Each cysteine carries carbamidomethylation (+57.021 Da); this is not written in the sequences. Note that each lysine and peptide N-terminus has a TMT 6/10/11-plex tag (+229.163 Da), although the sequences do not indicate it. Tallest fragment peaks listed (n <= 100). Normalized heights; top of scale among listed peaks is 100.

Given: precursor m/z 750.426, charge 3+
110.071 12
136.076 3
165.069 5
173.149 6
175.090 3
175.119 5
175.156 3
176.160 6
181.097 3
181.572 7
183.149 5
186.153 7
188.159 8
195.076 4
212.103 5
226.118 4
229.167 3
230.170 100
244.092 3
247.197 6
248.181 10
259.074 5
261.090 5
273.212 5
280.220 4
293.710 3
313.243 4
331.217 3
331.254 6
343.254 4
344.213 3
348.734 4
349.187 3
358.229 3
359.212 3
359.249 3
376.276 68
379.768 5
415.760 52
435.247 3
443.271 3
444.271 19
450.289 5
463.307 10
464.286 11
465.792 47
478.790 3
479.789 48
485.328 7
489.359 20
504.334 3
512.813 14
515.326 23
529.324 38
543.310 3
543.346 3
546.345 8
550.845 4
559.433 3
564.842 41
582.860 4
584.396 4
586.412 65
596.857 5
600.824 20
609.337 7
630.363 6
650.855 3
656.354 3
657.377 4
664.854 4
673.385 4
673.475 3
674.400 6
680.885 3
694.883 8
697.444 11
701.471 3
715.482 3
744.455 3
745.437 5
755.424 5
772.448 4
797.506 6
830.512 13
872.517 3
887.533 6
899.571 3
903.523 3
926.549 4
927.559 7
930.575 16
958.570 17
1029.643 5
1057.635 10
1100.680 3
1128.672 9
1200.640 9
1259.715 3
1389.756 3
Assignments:
* 376.276 = y1
* 489.359 = y2
* 586.412 = y3
* 293.710 = y3^2
* 715.482 = b2
* 830.512 = b3
* 415.760 = b3^2
* 887.533 = b4
* 444.271 = b4^2
* 958.570 = b5
* 479.789 = b5^2
* 1057.635 = b6
* 529.324 = b6^2
* 1128.672 = b7
* 564.842 = b7^2
* 1259.715 = b8
* 630.363 = b8^2
* 694.883 = b9^2
* 359.249 = y1-NH3
* 697.444 = y4-NH3
* 797.506 = y5-CH4SO
* 926.549 = y6-CH4SO
* 559.433 = a1
* 930.575 = a5
* 1029.643 = a6
* 1100.680 = a7
* 226.118 = internal-QP
* 244.092 = internal-QD
* 261.090 = internal-ME
* 230.170 = tag ion
Top hit: KQDGAVAMEM[Oxidation]QPLK - 0.99
Modified residues: oxidation on M10
Calculated monoisotopic mass: 2248.2528 Da
Bond coverage: 11 of 13
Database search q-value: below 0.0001
Source protein: Calcium-transporting ATPase (Atp2b3, Q0VF55)
Residues: 322-335

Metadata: Organism of origin: Mus musculus. The protease used was trypsin. The mass spectrometer used was Orbitrap Eclipse, with HCD as the fragmentation method.